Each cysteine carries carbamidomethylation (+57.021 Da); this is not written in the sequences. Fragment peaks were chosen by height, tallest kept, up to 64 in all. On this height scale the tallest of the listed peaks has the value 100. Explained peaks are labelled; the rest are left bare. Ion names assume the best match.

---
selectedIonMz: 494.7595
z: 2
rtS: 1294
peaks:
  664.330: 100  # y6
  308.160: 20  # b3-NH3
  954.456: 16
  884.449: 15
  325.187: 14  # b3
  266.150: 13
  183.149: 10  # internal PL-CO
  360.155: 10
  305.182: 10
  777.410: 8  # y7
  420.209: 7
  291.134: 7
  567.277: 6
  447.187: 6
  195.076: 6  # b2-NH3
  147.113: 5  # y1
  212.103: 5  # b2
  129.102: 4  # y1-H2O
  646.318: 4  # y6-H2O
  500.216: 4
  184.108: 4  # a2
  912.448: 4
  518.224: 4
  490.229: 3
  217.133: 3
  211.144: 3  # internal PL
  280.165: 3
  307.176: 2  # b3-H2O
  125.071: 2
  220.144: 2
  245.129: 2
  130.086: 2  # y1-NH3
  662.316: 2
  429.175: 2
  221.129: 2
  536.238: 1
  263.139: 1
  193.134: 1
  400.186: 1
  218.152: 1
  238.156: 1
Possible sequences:
#1 NPLGAELM[Oxidation]K	55%
#2 something unlisted	45%

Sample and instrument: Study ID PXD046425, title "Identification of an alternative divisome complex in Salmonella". The material is from Salmonella enterica subsp. enterica serovar Typhimurium str. SL1344. The sample: strain: SL1344; material: membrane protein pull-down; genotype: deletion of PBP3SAL; medium: LB pH 4.6; time: mid-exponential phase; extract: NP-40 solubilised membrane proteins. Proteolytic enzyme: trypsin. Measurements were performed with Orbitrap Exploris 240 as the instrument.